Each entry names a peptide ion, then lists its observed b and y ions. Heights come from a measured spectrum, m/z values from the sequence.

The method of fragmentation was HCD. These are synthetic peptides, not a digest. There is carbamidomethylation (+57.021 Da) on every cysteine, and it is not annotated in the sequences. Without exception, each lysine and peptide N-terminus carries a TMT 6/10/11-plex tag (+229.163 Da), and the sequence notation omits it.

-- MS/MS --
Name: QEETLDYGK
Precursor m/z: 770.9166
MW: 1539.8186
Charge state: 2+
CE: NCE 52
mz | relative abundance | Ion
--- | --- | ---
358.2288 | 999 | b1
376.2757 | 200 | y1
433.2972 | 230 | y2
487.2714 | 629 | b2
596.3605 | 170 | y3
616.3140 | 390 | b3
711.3875 | 30 | y4
717.3616 | 130 | b4
830.4457 | 30 | b5
945.4727 | 60 | b6

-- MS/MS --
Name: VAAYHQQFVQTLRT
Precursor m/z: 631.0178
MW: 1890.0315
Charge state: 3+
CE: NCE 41
mz | relative abundance | Ion
--- | --- | ---
276.1666 | 40 | y2
329.2386 | 203 | b1
386.2212 | 175 | b5++
389.2507 | 81 | y3
400.2757 | 391 | b2
450.2505 | 243 | b6++
471.3128 | 999 | b3
490.2984 | 81 | y4
514.2798 | 108 | b7++
587.8140 | 40 | b8++
618.3569 | 122 | y5
629.3386 | 13 | y10++
634.3762 | 688 | b4
717.4254 | 108 | y6
771.4351 | 81 | b5
864.4938 | 122 | y7
992.5524 | 95 | y8
1120.6110 | 67 | y9

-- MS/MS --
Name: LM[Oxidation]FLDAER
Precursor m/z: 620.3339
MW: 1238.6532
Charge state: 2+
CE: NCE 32
mz | relative abundance | Ion
--- | --- | ---
175.1190 | 579 | y1
304.1616 | 20 | y2
343.2543 | 210 | b1
375.1987 | 999 | y3
490.2256 | 30 | y4
490.2897 | 50 | b2
603.3097 | 30 | y5
637.3581 | 60 | b3
750.3781 | 60 | y6
865.4691 | 320 | b5
897.4135 | 40 | y7
936.5062 | 80 | b6
1065.5488 | 120 | b7

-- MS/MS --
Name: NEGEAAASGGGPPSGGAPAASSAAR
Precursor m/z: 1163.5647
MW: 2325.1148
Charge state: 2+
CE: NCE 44
mz | relative abundance | Ion
--- | --- | ---
175.1190 | 410 | y1
246.1561 | 70 | y2
317.1932 | 60 | y3
344.2131 | 559 | b1
404.2252 | 100 | y4
473.2557 | 450 | b2
491.2572 | 100 | y5
530.2772 | 310 | b3
562.2944 | 90 | y6
633.3315 | 40 | y7
659.3198 | 999 | b4
684.3367 | 20 | y17++
730.3569 | 989 | b5
763.3713 | 20 | y19++
801.3940 | 629 | b6
858.4428 | 80 | y10
872.4312 | 270 | b7
915.4643 | 150 | y11
959.4631 | 100 | b8
1002.4963 | 80 | y12
1016.4846 | 80 | b9
1073.5061 | 150 | b10
1099.5491 | 170 | y13
1130.5276 | 260 | b11
1196.6018 | 220 | y14
1227.5803 | 20 | b12
1253.6233 | 100 | y15
1310.6448 | 90 | y16
1367.6663 | 100 | y17
1454.6982 | 140 | y18
1525.7354 | 120 | y19
1596.7725 | 70 | y20
1667.8096 | 70 | y21
1853.8737 | 30 | y23
1982.9163 | 20 | y24

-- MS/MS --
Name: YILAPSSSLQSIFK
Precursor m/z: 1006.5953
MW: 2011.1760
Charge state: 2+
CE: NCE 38
mz | relative abundance | Ion
--- | --- | ---
376.2757 | 380 | y1
393.2336 | 999 | b1
506.3176 | 879 | b2
523.3442 | 430 | y2
619.4017 | 869 | b3
636.4282 | 120 | y3
661.8795 | 10 | y10++
690.4388 | 659 | b4
723.4603 | 200 | y4
851.5188 | 80 | y5
874.5236 | 20 | b6
961.5556 | 20 | b7
964.6029 | 40 | y6
1048.5876 | 30 | b8
1051.6349 | 40 | y7
1138.6670 | 30 | y8
1161.6716 | 20 | b9
1225.6990 | 20 | y9
1289.7302 | 20 | b10
1322.7517 | 260 | y10
1376.7623 | 20 | b11
1393.7888 | 80 | y11
1489.8463 | 10 | b12
1506.8729 | 50 | y12
1619.9570 | 20 | y13

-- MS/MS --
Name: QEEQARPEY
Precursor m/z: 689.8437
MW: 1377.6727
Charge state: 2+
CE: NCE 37
mz | relative abundance | Ion
--- | --- | ---
182.0812 | 60 | y1
311.1237 | 50 | y2
358.2288 | 390 | b1
408.1765 | 519 | y3
486.2590 | 999 | b6++
487.2714 | 460 | b2
534.7854 | 90 | b7++
564.2776 | 50 | y4
599.3067 | 480 | b8++
616.3140 | 619 | b3
635.3148 | 90 | y5
744.3726 | 699 | b4
763.3734 | 350 | y6
815.4097 | 529 | b5
892.4159 | 420 | y7
971.5108 | 80 | b6
1021.4585 | 450 | y8

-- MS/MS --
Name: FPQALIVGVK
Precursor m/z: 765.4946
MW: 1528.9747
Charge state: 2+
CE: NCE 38
mz | relative abundance | Ion
--- | --- | ---
376.2757 | 410 | y1
377.2386 | 999 | b1
474.2914 | 40 | b2
475.3441 | 100 | y2
532.3656 | 500 | y3
577.3790 | 30 | y9++
602.3500 | 90 | b3
631.4340 | 340 | y4
673.3871 | 140 | b4
744.5181 | 160 | y5
786.4711 | 160 | b5
857.6022 | 80 | y6
899.5552 | 110 | b6
928.6393 | 80 | y7
998.6236 | 70 | b7
1055.6451 | 40 | b8
1056.6979 | 30 | y8
1153.7506 | 230 | y9

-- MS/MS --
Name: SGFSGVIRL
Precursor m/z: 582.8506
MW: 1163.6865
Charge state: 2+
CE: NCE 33
mz | relative abundance | Ion
--- | --- | ---
132.1019 | 50 | y1
288.2030 | 100 | y2
317.2022 | 250 | b1
374.2237 | 90 | b2
401.2871 | 40 | y3
517.3032 | 999 | b8++
521.2921 | 120 | b3
557.3770 | 70 | y5
608.3242 | 90 | b4
644.4090 | 90 | y6
665.3456 | 350 | b5
764.4140 | 609 | b6
791.4774 | 30 | y7
848.4988 | 130 | y8
877.4981 | 190 | b7

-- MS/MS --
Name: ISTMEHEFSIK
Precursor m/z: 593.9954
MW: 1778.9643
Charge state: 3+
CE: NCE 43
mz | relative abundance | Ion
--- | --- | ---
343.2543 | 190 | b1
376.2757 | 619 | y1
430.2863 | 160 | b2
464.7416 | 340 | b6++
489.3598 | 230 | y2
495.2845 | 20 | y6++
529.2629 | 120 | b7++
531.3340 | 519 | b3
576.3918 | 390 | y3
602.7971 | 10 | b8++
646.3131 | 10 | b9++
662.3745 | 480 | b4
723.4603 | 380 | y4
791.4171 | 999 | b5
852.5028 | 160 | y5
928.4760 | 30 | b6
989.5618 | 10 | y6

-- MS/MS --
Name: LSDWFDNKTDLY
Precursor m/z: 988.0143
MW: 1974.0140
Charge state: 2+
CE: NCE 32
mz | relative abundance | Ion
--- | --- | ---
343.2543 | 120 | b1
430.2863 | 50 | b2
545.3132 | 410 | b3
731.3926 | 60 | b4
732.8980 | 90 | b8++
783.4219 | 60 | b9++
840.9353 | 999 | b10++
868.4977 | 40 | y5
878.4610 | 50 | b5
897.4774 | 200 | b11++
982.5406 | 240 | y6
993.4879 | 280 | b6
1097.5676 | 60 | y7
1107.5309 | 30 | b7
1244.6360 | 50 | y8
1430.7153 | 180 | y9
1545.7423 | 30 | y10
1632.7743 | 80 | y11

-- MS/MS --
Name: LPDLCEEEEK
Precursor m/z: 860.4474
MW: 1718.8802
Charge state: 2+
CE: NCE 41
mz | relative abundance | Ion
--- | --- | ---
343.2543 | 999 | b1
376.2757 | 569 | y1
440.3070 | 30 | b2
505.3183 | 340 | y2
555.3340 | 659 | b3
634.3609 | 260 | y3
668.4180 | 70 | b4
763.4035 | 200 | y4
828.4487 | 50 | b5
892.4461 | 120 | y5
957.4913 | 50 | b6
1052.4768 | 110 | y6
1086.5339 | 30 | b7
1165.5608 | 100 | y7
1215.5764 | 20 | b8
1280.5878 | 30 | y8
1377.6405 | 130 | y9

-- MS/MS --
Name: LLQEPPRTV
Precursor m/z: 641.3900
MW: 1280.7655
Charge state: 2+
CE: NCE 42
mz | relative abundance | Ion
--- | --- | ---
118.0863 | 40 | y1
219.1339 | 60 | y2
343.2543 | 649 | b1
375.2350 | 80 | y3
456.3383 | 500 | b2
470.2665 | 280 | y8++
472.2878 | 100 | y4
532.3267 | 60 | b7++
569.3406 | 999 | y5
584.3969 | 599 | b3
698.3832 | 40 | y6
713.4395 | 679 | b4
810.4922 | 20 | b5
826.4418 | 60 | y7
907.5450 | 30 | b6
939.5258 | 120 | y8

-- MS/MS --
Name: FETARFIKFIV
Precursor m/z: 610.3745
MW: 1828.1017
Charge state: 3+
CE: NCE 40
mz | relative abundance | Ion
--- | --- | ---
118.0863 | 93 | y1
231.1703 | 349 | y2
377.2386 | 453 | b1
378.2387 | 186 | y3
417.7372 | 523 | b5++
506.2812 | 999 | b2
547.8134 | 139 | b7++
607.3289 | 801 | b3
611.8973 | 163 | y8++
662.4211 | 546 | y9++
678.3660 | 465 | b4
726.9424 | 407 | y10++
735.4966 | 430 | y4
848.5807 | 267 | y5
995.6491 | 186 | y6
1094.6196 | 163 | b7

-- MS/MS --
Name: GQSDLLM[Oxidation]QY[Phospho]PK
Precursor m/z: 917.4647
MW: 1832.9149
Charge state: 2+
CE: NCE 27
mz | relative abundance | Ion
--- | --- | ---
287.1917 | 130 | b1
376.2757 | 140 | y1
415.2502 | 210 | b2
473.3285 | 999 | y2
502.2823 | 100 | b3
617.3092 | 889 | b4
716.3582 | 160 | y3
730.3933 | 280 | b5
843.4774 | 539 | b6
990.5128 | 120 | b7
1104.5363 | 80 | y6
1118.5713 | 80 | b8
1217.6202 | 210 | y7
1361.6010 | 160 | b9
1419.6792 | 50 | y9